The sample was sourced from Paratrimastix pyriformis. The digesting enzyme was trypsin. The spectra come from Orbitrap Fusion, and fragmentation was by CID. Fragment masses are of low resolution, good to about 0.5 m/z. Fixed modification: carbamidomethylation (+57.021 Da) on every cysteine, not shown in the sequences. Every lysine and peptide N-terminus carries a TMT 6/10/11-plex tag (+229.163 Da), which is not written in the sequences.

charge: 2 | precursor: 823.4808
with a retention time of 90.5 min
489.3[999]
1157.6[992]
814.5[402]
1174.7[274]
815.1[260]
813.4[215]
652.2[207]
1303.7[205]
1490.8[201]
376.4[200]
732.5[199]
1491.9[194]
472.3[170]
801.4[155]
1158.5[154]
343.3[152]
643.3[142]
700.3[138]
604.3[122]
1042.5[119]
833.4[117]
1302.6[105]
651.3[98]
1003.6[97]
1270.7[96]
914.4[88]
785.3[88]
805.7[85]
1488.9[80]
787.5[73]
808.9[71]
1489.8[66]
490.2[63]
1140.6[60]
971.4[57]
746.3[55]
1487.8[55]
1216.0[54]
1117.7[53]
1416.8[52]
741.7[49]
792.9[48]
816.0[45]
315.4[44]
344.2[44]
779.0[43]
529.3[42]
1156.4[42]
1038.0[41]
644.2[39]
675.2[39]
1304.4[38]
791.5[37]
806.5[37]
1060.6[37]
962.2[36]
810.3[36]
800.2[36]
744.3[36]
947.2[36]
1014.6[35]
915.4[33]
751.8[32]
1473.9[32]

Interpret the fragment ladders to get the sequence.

The neutral mass of the precursor (m/z 823.4808, 2+) is 1644.947 Da.

y series, C-terminal end first, starting from the mass of water plus a proton (19.018):
y1 376.4: +357.4 = K(+229.16)
y2 489.3: +112.9 = L/I
y3 604.3: +115.0 = D
y? 732.5: +128.2 = a gap, perhaps Q, or A + G
y? 833.4: +100.9 = T
y? 1003.6: +170.2 = a gap, perhaps A + V, or G + L/I
y? 1117.7: +114.1 = N
y? 1174.7: +57.0 = G
y? 1303.7: +129.0 = E
Remaining mass between the last y ion and MH+: 342.3 = L/I with the terminal +229.16

b series read N-terminus first; origin at a proton (1.007):
b1 343.3: +342.3 = L/I with the terminal +229.16
b2 472.3: +129.0 = E
b3 529.3: +57.0 = G
b4 643.3: +114.0 = N
b5 700.3: +57.0 = G
b6 813.4: +113.1 = L/I
b7 914.4: +101.0 = T
b? 1042.5: +128.1 = a gap, perhaps Q, or A + G
b? 1157.6: +115.1 = D
b? 1270.7: +113.1 = L/I
From the last b ion to the whole peptide (MH+, less water): 357.2 = K(+229.16)

Reading, N- to C-terminus: LEGNGLT[128.1]DLK (unresolved stretches are given as masses). Each L may be isoleucine.

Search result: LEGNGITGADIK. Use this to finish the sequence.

128.1: GA, 128.059 by calculation
Peptide mass: 1644.945 Da (calculated).

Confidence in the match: near certain, 99%
Interpreted peaks: 315.4 (a1), 343.3 (b1), 376.4 (y1), 472.3 (b2), 489.3 (y2), 490.2 (y2 M+1), 529.3 (b3), 604.3 (y3), 643.3 (b4), 644.2 (b4 M+1), 700.3 (b5), 732.5 (y5), 813.4 (b6), 814.5 (prec-H2O++), 833.4 (y6), 914.4 (b7), 915.4 (b7 M+1), 1003.6 (y8), 1014.6 (a9), 1042.5 (b9), 1117.7 (y9), 1140.6 (b10-NH3), 1157.6 (b10), 1158.5 (b10 M+1), 1174.7 (y10), 1270.7 (b11), 1303.7 (y11)